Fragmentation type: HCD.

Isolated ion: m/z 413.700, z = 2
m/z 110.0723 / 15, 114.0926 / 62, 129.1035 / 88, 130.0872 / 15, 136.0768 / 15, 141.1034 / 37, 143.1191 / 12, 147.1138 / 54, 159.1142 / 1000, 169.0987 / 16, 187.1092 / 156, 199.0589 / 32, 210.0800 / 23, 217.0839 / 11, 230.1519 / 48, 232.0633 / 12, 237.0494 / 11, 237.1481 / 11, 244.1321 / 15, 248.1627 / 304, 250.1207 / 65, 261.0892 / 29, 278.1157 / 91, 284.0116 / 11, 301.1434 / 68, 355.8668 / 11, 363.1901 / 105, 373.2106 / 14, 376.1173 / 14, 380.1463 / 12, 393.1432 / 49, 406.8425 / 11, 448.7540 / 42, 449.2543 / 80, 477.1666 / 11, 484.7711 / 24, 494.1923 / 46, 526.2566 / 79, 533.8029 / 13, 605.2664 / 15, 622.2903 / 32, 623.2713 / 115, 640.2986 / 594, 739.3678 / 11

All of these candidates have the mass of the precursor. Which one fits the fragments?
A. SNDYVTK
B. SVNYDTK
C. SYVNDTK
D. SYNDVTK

The answer is B, SVNYDTK. Ion types: b and y; matched: 3 for A, 7 for B, 4 for C and 3 for D.

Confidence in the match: fairly confident, 90%
Identified fragments: y1-H2O = 129.1035; y1-NH3 = 130.0872; imm(Y) = 136.0768; y1 = 147.1138; a2 = 159.1142; b2-H2O = 169.0987; b2 = 187.1092; int(DT) = 217.0839; y2-H2O = 230.1519; y2 = 248.1627; int(NY-CO) = 250.1207; int(NY) = 278.1157; y3 = 363.1901; int(YDT) = 380.1463; int(NYD) = 393.1432; int(NYDT) = 494.1923; y4 = 526.2566; y5-H2O = 622.2903; y5-NH3 = 623.2713; y5 = 640.2986; y6 = 739.3678